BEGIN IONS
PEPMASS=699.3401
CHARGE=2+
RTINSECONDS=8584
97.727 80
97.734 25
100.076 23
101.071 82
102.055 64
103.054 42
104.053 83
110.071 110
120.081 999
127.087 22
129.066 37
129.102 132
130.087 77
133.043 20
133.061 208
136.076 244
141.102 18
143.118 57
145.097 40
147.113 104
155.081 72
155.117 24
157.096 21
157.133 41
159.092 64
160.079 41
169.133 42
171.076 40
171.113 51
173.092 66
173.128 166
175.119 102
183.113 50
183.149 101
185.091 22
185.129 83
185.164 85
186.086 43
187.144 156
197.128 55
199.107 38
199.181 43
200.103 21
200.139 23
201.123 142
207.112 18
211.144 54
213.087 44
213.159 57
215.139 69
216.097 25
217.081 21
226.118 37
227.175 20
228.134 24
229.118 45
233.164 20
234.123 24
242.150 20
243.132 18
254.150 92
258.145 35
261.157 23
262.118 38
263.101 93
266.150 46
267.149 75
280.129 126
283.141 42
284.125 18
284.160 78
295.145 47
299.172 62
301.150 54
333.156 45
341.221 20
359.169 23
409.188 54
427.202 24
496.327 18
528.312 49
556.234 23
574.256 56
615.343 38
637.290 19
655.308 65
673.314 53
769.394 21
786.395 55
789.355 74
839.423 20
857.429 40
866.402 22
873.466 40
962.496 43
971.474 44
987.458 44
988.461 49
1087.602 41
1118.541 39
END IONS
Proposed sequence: AGATSEGVLANFFN [99%]
Modifications: none | Bonds covered: 10 of 13 | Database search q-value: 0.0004 | Specificity: one end was not made by the enzyme
Fragment annotation: {"imm F": 120.081, "y1": 133.061, "y2": 280.129, "y2-NH3": 263.101, "a2": 101.071, "b8-H2O": 655.308, "imm E": 102.055, "int(LAN)": 299.172, "b7": 574.256, "b9": 786.395, "b4": 301.150, "y3-H2O": 409.188, "b8": 673.314, "int(ANF)": 333.156, "b11": 971.474, "b4-H2O": 283.141, "b10": 857.429, "b12": 1118.541, "y2-H2O": 262.118, "b2": 129.066, "y3": 427.202, "b7-H2O": 556.234, "b3": 200.103, "b10-H2O": 839.423, "int(GVLA)": 341.221}

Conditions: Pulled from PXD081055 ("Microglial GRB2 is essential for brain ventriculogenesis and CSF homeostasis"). The material is from Mus musculus. Sample details: material: whole brain; genotype: wild type (Grb2 fl/fl control). Proteolytic enzyme: trypsin. The measurements used Q Exactive Plus as the mass spectrometer and HCD for fragmentation.